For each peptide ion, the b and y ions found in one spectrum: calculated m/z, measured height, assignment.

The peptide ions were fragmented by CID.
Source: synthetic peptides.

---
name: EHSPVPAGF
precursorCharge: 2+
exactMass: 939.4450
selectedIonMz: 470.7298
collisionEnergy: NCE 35
mz: [166.086, 223.108, 226.100, 267.109, 294.145, 324.161, 354.141, 359.680, 388.190, 391.198, 406.208, 451.194, 490.266, 550.262, 587.319, 647.315, 674.351, 718.352, 775.373, 811.410]
intensity: [8, 12, 1, 2, 2, 1, 2, 1, 11, 100, 1, 1, 1, 80, 1, 1, 1, 17, 13, 1]
ann: ["y1", "y2", "b4^2", "b2", "y3", "b6^2", "b3", "b7^2", "b8^2", "y4", "y8^2", "b4", "y5", "b5", "y6", "b6", "y7", "b7", "b8", "y8"]

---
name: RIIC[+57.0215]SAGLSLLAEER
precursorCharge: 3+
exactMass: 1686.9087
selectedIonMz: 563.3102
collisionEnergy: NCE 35
mz: [175.119, 270.192, 272.157, 304.162, 309.166, 365.708, 379.703, 383.277, 409.224, 433.204, 436.245, 465.766, 479.761, 494.277, 504.241, 536.303, 543.307, 592.845, 617.325, 628.363, 630.339, 653.327, 692.884, 701.376, 709.869, 730.409, 757.406, 758.398, 766.411, 817.441, 871.482, 930.525, 958.514, 987.547, 1071.598, 1184.682, 1305.647]
intensity: [3, 2, 1, 11, 1, 4, 4, 2, 9, 51, 27, 3, 28, 4, 100, 51, 4, 85, 71, 47, 3, 1, 22, 5, 1, 22, 18, 14, 10, 18, 7, 1, 5, 2, 6, 1, 1]
ann: ["y1", "b2", "b4^2", "y2", "y5^2", "y6^2", "b7^2", "b3", "y7^2", "y3", "b8^2", "y8^2", "b9^2", "y9^2", "y4", "b10^2", "b4", "b11^2", "y5", "b12^2", "b5", "y12^2", "b13^2", "b6", "y13^2", "y6", "b14^2", "b7", "y14^2", "y7", "b8", "y8", "b9", "y9", "b10", "b11", "y12"]

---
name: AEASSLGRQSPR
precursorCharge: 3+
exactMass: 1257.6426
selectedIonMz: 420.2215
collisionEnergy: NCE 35
mz: [175.119, 201.087, 244.135, 272.124, 272.172, 322.185, 350.696, 359.156, 359.204, 386.701, 407.238, 446.188, 450.730, 450.754, 487.262, 494.246, 494.270, 529.789, 542.773, 559.272, 594.310, 616.294, 643.363, 700.385, 772.395, 813.469]
intensity: [1, 24, 1, 3, 3, 1, 5, 1, 1, 1, 3, 1, 6, 6, 1, 17, 17, 100, 1, 1, 8, 1, 1, 1, 1, 1]
ann: ["y1", "b2", "y4^2", "b3", "y2", "y5^2", "y6^2", "b4", "y3", "b8^2", "y7^2", "b5", "b9^2", "y8^2", "y4", "b10^2", "y9^2", "y10^2", "b11^2", "b6", "y11^2", "b7", "y5", "y6", "b8", "y7"]